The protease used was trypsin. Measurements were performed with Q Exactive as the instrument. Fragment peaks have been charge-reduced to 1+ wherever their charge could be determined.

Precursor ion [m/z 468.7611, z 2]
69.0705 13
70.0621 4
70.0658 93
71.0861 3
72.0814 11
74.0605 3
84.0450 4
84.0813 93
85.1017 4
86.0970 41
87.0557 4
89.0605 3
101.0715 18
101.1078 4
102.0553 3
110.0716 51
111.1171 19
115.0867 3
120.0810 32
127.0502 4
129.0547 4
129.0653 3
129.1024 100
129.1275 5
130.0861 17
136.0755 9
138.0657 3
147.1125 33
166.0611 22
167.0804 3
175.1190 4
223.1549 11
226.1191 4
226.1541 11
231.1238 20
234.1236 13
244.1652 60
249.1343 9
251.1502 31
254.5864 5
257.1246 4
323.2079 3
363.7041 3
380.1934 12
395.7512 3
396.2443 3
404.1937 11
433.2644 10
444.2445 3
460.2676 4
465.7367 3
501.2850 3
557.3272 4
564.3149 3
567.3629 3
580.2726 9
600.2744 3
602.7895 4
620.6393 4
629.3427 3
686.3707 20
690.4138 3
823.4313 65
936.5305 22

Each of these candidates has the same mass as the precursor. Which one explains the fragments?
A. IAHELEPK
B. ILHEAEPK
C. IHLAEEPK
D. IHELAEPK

IHELAEPK, option D.

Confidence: 99%
Interpreted peaks: 129.1024 y1-H2O+; 84.0813 immonium K-NH3; 70.0658 immonium P; 823.4313 y7+; 244.1652 y2+; 110.0716 immonium H; 86.0970 immonium L/I; 147.1125 y1+; 251.1502 b2+; 686.3707 y6+; 130.0861 y1-NH3+; 380.1934 b3+; 223.1549 a2+; 226.1541 y2-H2O+; 557.3272 y5+; 84.0450 immonium E-H2O; 101.1078 immonium K; 564.3149 b5+; 102.0553 immonium E; 444.2445 y4+